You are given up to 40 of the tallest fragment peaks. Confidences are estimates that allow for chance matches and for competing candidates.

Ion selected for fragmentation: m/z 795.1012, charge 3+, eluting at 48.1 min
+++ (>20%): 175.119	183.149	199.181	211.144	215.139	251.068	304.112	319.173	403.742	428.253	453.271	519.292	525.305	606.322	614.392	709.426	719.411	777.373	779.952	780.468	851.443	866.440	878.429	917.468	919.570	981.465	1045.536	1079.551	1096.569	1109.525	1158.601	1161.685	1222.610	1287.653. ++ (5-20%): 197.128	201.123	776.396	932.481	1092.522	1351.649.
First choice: ALKDPALPLLELQDM[Oxidation]ISSISGR - 99%
Molecular formula: C104H179N27O34S | Explained intensity: 70% | Backbone bonds with an ion: 15 of 21 | Peptide ends: one end was not made by the enzyme | Stretches of unproven order: A1-D4, A6-L7, S18-I19, S20-G21
Fragment ions: 175.119 y1+, 319.173 y3+, 519.292 y5+, 606.322 y6+, 719.411 y7+, 866.440 y8+, 981.465 y9+, 1109.525 y10+, 1222.610 y11+, 1351.649 y12+, 428.253 b4+, 525.305 b5+, 709.426 b7+, 403.742 b8++, 919.570 b9+, 1161.685 b11+, 917.468 y9-CH4SO+, 1045.536 y10-CH4SO+, 1287.653 y12-CH4SO+, 1096.569 b21-NH3++, 183.149 int(LP-CO), 201.123 int(IS), 211.144 int(LP), 453.271 int(PLLE)

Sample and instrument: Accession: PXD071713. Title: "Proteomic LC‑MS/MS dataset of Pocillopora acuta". Organism(s): Pocillopora acuta. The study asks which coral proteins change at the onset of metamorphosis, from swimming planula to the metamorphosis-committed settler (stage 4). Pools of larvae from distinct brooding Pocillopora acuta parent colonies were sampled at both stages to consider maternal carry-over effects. Recorded for this sample: material: whole larvae (pool of 10); time: planula larva. Proteins were proteolysed with trypsin. Data were collected with HCD fragmentation on Q Exactive HF.